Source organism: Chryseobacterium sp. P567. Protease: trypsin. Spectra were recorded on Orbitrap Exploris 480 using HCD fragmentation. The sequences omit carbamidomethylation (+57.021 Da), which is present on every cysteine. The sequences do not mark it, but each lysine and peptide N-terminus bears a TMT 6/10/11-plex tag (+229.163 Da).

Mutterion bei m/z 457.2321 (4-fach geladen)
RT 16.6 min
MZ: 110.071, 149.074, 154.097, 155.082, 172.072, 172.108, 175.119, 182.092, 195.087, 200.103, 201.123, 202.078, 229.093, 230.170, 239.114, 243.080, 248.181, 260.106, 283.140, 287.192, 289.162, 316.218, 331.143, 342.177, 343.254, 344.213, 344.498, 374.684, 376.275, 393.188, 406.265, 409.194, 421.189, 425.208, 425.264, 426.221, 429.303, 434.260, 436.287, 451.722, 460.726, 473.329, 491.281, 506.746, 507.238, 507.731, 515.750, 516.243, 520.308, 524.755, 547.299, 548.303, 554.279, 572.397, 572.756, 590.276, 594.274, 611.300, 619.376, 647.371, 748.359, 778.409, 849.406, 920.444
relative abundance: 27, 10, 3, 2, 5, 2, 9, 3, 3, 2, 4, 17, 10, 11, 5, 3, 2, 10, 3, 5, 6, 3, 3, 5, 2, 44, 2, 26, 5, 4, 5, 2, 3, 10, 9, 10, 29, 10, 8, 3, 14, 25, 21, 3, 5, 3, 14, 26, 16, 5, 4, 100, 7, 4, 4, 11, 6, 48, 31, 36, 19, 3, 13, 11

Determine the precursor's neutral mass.
By the relation M = (m/z − 1.00728) × 4, M is 1824.899 Da.

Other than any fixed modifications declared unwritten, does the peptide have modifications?
Negative.

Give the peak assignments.
175.119 → y(1)
289.162 → y(2)
426.221 → y(3)
554.279 → y(4)
611.300 → y(5)
748.359 → y(6)
374.684 → y(6)²⁺
849.406 → y(7)
425.208 → y(7)²⁺
920.444 → y(8)
460.726 → y(8)²⁺
524.755 → y(9)²⁺
590.276 → y(10)²⁺
287.192 → b(1)
434.260 → b(2)
491.281 → b(3)
548.303 → b(4)
647.371 → b(5)
778.409 → b(6)
409.194 → y(3)-NH3
594.274 → y(5)-NH3
451.722 → y(8)-H2O²⁺
515.750 → y(9)-H2O²⁺
516.243 → y(9)-NH3²⁺
406.265 → a(2)
520.308 → a(4)
619.376 → a(5)
172.108 → QA-CO internal
195.087 → HG internal
200.103 → QA internal
239.114 → TH internal
260.106 → MQ internal
331.143 → MQA internal
110.071 → imm H
230.170 → whole tag

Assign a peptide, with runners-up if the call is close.
GFGGVMQATHGQHNR, probability 0.99

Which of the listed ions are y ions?
y1, y2, y3, y4, y5, y6, y7, y8, y9 and y10.